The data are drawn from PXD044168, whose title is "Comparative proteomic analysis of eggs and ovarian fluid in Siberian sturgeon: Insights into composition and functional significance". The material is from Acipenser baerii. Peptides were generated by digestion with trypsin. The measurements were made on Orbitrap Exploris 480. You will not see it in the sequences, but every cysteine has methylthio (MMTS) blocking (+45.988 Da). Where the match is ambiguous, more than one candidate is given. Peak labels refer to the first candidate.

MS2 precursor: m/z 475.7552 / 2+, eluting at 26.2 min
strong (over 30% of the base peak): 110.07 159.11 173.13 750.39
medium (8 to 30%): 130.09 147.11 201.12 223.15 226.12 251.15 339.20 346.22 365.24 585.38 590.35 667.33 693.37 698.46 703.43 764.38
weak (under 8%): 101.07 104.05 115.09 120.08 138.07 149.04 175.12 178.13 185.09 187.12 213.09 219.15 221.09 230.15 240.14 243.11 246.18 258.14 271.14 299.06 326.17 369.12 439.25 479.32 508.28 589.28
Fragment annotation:
  175.12 y1+ +R
  508.28 y4+ +YGI
  693.37 y6+ +GQ
  750.39 y7+ +G
  201.12 b2+ +SL
  258.14 b3+ +G
  173.13 a2+
  230.15 a3+
  243.11 internal GGQ
  101.07 Q immonium
Peptide: SLGGQYGIR (probable, 90%)
PTMs: none; Calculated monoisotopic mass: 949.4981 Da; Precursor neutral mass: 949.496 Da